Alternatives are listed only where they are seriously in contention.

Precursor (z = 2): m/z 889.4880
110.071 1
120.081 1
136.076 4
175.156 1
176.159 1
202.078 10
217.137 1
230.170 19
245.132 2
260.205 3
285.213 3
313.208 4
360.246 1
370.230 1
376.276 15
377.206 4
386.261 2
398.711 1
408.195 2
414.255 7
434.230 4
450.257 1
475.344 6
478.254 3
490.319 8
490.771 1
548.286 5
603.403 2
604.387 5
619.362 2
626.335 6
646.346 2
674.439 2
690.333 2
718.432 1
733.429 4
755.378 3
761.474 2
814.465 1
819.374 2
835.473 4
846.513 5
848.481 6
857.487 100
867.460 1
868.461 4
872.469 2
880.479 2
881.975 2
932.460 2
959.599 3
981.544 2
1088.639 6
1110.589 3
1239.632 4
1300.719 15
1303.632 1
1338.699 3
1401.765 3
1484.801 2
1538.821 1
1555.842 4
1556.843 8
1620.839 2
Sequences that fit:
  [TMT6plex]-M[Oxidation]TPDEILEEVK[TMT6plex] [99%]
Elemental formula: C72[13C]8H134N14[15N]2O26S; Error: +1.7 ppm; Share of listed intensity explained: 69%; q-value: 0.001; Precursor neutral mass: 1776.961 Da
Fragment matches:
110.071 1 unassigned
120.081 1 unassigned
136.076 4 unassigned
175.156 1 unassigned
176.159 1 unassigned
202.078 10 unassigned
217.137 1 unassigned
230.170 19 intact tag
245.132 2 unassigned
260.205 3 unassigned
285.213 3 unassigned
313.208 4 unassigned
360.246 1 unassigned
370.230 1 unassigned
376.276 15 y1
377.206 4 b1
386.261 2 unassigned
398.711 1 unassigned
408.195 2 unassigned
414.255 7 b2-64
434.230 4 unassigned
450.257 1 a2
475.344 6 y2
478.254 3 b2
490.319 8 unassigned
490.771 1 unassigned
548.286 5 unassigned
603.403 2 unassigned
604.387 5 y3
619.362 2 unassigned
626.335 6 b4-64
646.346 2 unassigned
674.439 2 unassigned
690.333 2 b4
718.432 1 unassigned
733.429 4 y4
755.378 3 b5-64
761.474 2 unassigned
814.465 1 unassigned
819.374 2 b5
835.473 4 unassigned
846.513 5 y5
848.481 6 unassigned
857.487 100 p-64^2
867.460 1 unassigned
868.461 4 b6-64
872.469 2 unassigned
880.479 2 p-18^2
881.975 2 unassigned
932.460 2 b6
959.599 3 y6
981.544 2 b7-64
1088.639 6 y7
1110.589 3 b8-64
1239.632 4 b9-64
1300.719 15 y9
1303.632 1 b9
1338.699 3 b10-64
1401.765 3 y10
1484.801 2 unassigned
1538.821 1 unassigned
1555.842 4 unassigned
1556.843 8 unassigned
1620.839 2 unassigned

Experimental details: The sample is from Chryseobacterium sp. P567. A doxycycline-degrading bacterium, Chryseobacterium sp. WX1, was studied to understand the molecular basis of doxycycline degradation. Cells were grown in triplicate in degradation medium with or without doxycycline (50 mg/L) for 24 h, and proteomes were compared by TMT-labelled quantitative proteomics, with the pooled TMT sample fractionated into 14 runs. Recorded for this sample: strain: WX1; material: cells; time: 24 h; medium: doxycycline degradation medium. Proteins were proteolysed with trypsin. The fragmentation method was HCD, and the measurements were made on Orbitrap Exploris 480.